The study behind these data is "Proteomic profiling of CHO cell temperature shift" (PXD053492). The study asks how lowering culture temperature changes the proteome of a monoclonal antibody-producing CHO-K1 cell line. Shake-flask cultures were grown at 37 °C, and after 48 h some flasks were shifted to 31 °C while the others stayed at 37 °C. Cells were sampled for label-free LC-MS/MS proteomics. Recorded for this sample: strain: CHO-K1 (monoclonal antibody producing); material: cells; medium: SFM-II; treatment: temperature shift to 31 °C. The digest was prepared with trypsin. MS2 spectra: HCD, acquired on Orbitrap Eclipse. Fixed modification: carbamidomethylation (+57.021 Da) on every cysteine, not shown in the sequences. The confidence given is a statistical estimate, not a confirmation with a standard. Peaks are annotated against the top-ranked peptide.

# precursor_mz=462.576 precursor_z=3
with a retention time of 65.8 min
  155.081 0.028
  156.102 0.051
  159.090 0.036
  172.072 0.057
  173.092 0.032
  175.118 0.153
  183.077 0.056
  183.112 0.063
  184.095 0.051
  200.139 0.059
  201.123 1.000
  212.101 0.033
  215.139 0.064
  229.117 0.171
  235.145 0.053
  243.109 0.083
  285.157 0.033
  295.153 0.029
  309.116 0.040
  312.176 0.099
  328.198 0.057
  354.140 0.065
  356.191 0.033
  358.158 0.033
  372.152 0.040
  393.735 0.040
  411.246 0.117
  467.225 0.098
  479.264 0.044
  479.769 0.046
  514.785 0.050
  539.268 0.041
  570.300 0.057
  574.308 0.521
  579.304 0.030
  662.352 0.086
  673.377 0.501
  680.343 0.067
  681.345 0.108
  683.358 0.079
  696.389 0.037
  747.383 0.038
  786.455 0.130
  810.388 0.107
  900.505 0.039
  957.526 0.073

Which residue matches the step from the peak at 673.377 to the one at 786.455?
With a residue mass of 113.084, leucine or isoleucine (L/I) matches the gap of 113.078.

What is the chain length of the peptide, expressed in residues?
Residue count: 12.

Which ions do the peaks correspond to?
175.118 y(1)+, 312.176 y(2)+, 411.246 y(3)+, 574.308 y(4)+, 673.377 y(5)+, 786.455 y(6)+, 393.735 y(6)++, 900.505 y(7)+, 957.526 y(8)+, 479.264 y(8)++, 514.785 y(9)++, 579.304 y(10)++, 229.117 b(2)+, 358.158 b(3)+, 295.153 y(2)-NH3+, 570.300 y(10)-H2O++, 201.123 a(2)+, 172.072 internal-GN, 243.109 internal-AGN, 285.157 internal-GNI, 356.191 internal-AGNI, 372.152 internal-EAGN, 479.769 y(8)++ M+1

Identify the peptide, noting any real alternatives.
DLEAGNIVYVHR (confidence 0.99)

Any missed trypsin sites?
No.

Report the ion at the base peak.
It is a(2)+ at m/z 201.123: the first 2 residues (DL), charge 1+, minus CO.

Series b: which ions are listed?
b2 and b3.